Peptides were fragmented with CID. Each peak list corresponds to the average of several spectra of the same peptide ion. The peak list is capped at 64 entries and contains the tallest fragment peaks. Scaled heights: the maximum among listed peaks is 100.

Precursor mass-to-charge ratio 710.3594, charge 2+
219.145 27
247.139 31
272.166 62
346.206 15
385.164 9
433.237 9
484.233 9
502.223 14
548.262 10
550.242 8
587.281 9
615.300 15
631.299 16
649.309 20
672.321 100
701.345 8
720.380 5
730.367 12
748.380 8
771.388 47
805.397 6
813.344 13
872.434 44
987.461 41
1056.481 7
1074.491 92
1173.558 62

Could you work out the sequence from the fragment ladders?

The neutral mass calculated from the precursor m/z 710.3594 and charge 2+ is 1418.704 Da.

Start at 19.018 (water plus a proton) and follow the y series from the C-terminus:
y2 272.166: +253.148 = a gap, perhaps P + R
y4 502.223: +230.057 = possibly D + D
y5 615.300: +113.077 = L/I
y6 672.321: +57.021 = G
y7 771.388: +99.067 = V
y8 872.434: +101.046 = T
y9 987.461: +115.027 = D
y10 1074.491: +87.030 = S
y11 1173.558: +99.067 = V
Intact peptide (MH+) less the final y ion: 246.15 = a gap, perhaps F + V

The b series goes from the N-terminus, and its starting value is a proton (1.007):
b2 247.139: +246.132 = a gap, perhaps F + V
b3 346.206: +99.067 = V
b4 433.237: +87.031 = S
b5 548.262: +115.025 = D
b6 649.309: +101.047 = T
b7 748.380: +99.071 = V
b8 805.397: +57.017 = G

These singly charged ions give only part of the sequence: {246.132}VSDTVGL{230.057}{253.148}. Mass does not tell L from I, so L stands for either.

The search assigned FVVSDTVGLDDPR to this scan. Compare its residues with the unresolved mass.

- FV: calculated 246.137, observed 246.132
- DD: calculated 230.054, observed 230.057
- PR: calculated 253.154, observed 253.148
Whole peptide: calculated 1418.704 Da, measured 1418.704.

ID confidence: 0.99
Explained peaks: 219.15 a2; 247.14 b2; 272.17 y2; 346.21 b3; 433.24 b4; 502.22 y4; 548.26 b5; 587.28 y11++; 615.30 y5; 631.30 b6-H2O; 649.31 b6; 672.32 y6; 701.35 precursor-H2O++; 720.38 a7; 730.37 b7-H2O; 748.38 b7; 771.39 y7; 805.40 b8; 872.43 y8; 987.46 y9; 1056.48 y10-H2O; 1074.49 y10; 1173.56 y11